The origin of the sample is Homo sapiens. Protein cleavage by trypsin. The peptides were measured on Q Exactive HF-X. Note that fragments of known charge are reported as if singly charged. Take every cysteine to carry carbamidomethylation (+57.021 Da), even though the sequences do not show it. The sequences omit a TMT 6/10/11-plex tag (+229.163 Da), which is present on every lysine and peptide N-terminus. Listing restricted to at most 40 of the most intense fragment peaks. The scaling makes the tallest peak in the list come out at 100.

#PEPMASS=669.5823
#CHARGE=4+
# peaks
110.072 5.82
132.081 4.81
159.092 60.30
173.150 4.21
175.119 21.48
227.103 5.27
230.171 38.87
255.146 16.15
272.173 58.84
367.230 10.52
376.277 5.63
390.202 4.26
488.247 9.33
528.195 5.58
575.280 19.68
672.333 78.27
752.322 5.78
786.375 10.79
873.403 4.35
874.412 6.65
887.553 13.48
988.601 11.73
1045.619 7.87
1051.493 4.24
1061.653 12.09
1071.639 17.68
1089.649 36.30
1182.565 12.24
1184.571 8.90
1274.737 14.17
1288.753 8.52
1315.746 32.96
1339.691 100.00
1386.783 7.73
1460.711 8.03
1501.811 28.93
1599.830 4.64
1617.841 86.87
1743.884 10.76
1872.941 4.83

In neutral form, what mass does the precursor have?
From (m/z − 1.00728) × 4 we get 2674.300 Da.

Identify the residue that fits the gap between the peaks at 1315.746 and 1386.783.
Taking the difference yields 71.037, in agreement with alanine (A), residue mass 71.037.

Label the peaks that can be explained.
175.119 y1 +R; 272.173 y2 +P; 488.247 y4 +SE; 575.280 y5 +S; 672.333 y6 +P; 786.375 y7 +N; 873.403 y8 +S; 367.230 b1 +H; 887.553 b3 +YK; 988.601 b4 +T; 1089.649 b5 +T; 1315.746 b7 +PE; 1386.783 b8 +A; 1501.811 b9 +D; 255.146 y2-NH3; 1071.639 b5-H2O; 1061.653 a5; 227.103 int PE; 528.195 int PEADD; 110.072 imm H; 159.092 imm W; 230.171 whole tag

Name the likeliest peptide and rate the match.
HYKTTPEADDWSNPSSEPR (secure, 99%)

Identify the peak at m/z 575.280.
mz=575.280; ion=y5; description=the last 5 residues (SSEPR), charge 1+